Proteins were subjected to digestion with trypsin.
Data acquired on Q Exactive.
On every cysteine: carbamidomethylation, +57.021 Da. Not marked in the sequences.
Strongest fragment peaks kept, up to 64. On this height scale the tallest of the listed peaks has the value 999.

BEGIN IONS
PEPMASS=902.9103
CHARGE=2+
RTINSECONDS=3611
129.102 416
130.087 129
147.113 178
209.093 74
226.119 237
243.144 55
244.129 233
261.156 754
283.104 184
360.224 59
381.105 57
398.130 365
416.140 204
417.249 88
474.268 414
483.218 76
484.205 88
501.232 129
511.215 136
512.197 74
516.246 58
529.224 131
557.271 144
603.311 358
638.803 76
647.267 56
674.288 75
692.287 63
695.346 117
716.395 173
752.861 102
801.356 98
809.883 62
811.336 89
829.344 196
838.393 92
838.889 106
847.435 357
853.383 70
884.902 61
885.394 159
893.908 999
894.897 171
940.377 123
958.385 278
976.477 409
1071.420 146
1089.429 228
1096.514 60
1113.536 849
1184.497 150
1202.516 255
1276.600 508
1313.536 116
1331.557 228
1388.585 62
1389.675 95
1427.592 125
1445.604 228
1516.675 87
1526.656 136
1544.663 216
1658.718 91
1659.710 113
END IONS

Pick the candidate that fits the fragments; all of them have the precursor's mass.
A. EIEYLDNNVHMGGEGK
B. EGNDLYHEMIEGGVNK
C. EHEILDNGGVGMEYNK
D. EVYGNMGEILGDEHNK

Answer: B
Ion matches (b and y): 4 for A, 30 for B, 6 for C and 5 for D.

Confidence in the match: 99%
Fragment assignments: 129.102 -> y1-H2O, 130.087 -> y1-NH3, 147.113 -> y1, 243.144 -> y2-H2O, 244.129 -> y2-NH3, 261.156 -> y2, 283.104 -> b3-H2O, 360.224 -> y3, 398.130 -> b4-H2O, 416.140 -> b4, 417.249 -> y4, 474.268 -> y5, 501.232 -> a5, 511.215 -> b5-H2O, 512.197 -> b5-NH3, 529.224 -> b5, 557.271 -> y10²⁺, 603.311 -> y6, 638.803 -> y11²⁺, 692.287 -> b6, 695.346 -> y12²⁺, 716.395 -> y7, 752.861 -> y13²⁺, 801.356 -> a7, 809.883 -> y14²⁺, 811.336 -> b7-H2O, 829.344 -> b7, 838.393 -> y15²⁺, 838.889 -> y15²⁺ 13C, 847.435 -> y8, 893.908 -> p-H2O²⁺, 940.377 -> b8-H2O, 958.385 -> b8, 976.477 -> y9, 1071.420 -> b9-H2O, 1089.429 -> b9, 1096.514 -> y10-NH3, 1113.536 -> y10, 1184.497 -> b10-H2O, 1202.516 -> b10, 1276.600 -> y11, 1313.536 -> b11-H2O, 1331.557 -> b11, 1388.585 -> b12, 1389.675 -> y12, 1427.592 -> b13-H2O, 1445.604 -> b13, 1516.675 -> a14, 1526.656 -> b14-H2O, 1544.663 -> b14, 1658.718 -> b15, 1659.710 -> b15 13C